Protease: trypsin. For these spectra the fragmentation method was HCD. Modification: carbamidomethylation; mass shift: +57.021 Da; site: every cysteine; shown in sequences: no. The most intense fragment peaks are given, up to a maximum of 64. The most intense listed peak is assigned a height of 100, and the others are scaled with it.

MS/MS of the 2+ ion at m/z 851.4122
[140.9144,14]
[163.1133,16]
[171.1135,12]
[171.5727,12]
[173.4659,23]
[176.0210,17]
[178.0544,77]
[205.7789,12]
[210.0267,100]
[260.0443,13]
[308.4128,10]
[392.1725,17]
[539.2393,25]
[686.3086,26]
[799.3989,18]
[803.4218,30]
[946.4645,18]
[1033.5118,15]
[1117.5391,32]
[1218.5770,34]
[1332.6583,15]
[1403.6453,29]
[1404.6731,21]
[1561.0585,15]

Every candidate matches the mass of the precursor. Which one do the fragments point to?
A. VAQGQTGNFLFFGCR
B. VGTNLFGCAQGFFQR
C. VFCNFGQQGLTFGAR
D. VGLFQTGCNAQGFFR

It is A, VAQGQTGNFLFFGCR. Matched ions (b and y): 9 for A, 0 for B, 0 for C and 0 for D.

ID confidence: 0.99
Ions assigned: 392.1725: y3; 539.2393: y4; 686.3086: y5; 799.3989: y6; 946.4645: y7; 1117.5391: y9; 1218.5770: y10; 1403.6453: y12; 171.1135: b2